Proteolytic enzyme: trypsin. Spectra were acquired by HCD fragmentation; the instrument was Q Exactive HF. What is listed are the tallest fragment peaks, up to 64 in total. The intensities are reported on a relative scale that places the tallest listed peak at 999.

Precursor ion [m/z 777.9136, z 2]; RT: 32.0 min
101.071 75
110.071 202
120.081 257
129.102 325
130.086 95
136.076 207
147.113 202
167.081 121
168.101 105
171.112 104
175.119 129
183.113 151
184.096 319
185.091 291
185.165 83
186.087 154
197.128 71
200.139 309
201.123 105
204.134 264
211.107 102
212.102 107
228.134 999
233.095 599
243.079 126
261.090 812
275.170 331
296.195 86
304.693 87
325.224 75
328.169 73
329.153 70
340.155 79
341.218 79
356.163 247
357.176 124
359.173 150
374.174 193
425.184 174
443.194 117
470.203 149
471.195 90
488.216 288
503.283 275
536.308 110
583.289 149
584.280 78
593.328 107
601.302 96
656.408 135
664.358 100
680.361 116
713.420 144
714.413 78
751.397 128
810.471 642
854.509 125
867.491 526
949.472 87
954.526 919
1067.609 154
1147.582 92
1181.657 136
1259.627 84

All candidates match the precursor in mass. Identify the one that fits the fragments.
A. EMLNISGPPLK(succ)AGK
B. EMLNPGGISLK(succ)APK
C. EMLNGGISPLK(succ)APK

Option A, EMLNISGPPLK(succ)AGK.

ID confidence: confident, 99%
What each peak is: 129.102 [y1-H2O]; 130.086 [y1-NH3]; 147.113 [y1]; 183.113 [int(IS-H2O)]; 200.139 [int(LN-CO)]; 201.123 [int(IS)]; 204.134 [y2]; 228.134 [int(LN)]; 233.095 [a2]; 243.079 [b2-H2O]; 261.090 [b2]; 275.170 [y3]; 341.218 [int(LNI)]; 356.163 [b3-H2O]; 357.176 [int(K(succ)AG)]; 359.173 [int(MLN)]; 374.174 [b3]; 470.203 [b4-H2O]; 471.195 [b4-NH3]; 488.216 [b4]; 503.283 [y4]; 536.308 [int(PPLK(succ))]; 583.289 [b5-H2O]; 584.280 [b5-NH3]; 601.302 [b5]; 713.420 [y6]; 810.471 [y7]; 867.491 [y8]; 954.526 [y9]; 1067.609 [y10]; 1181.657 [y11]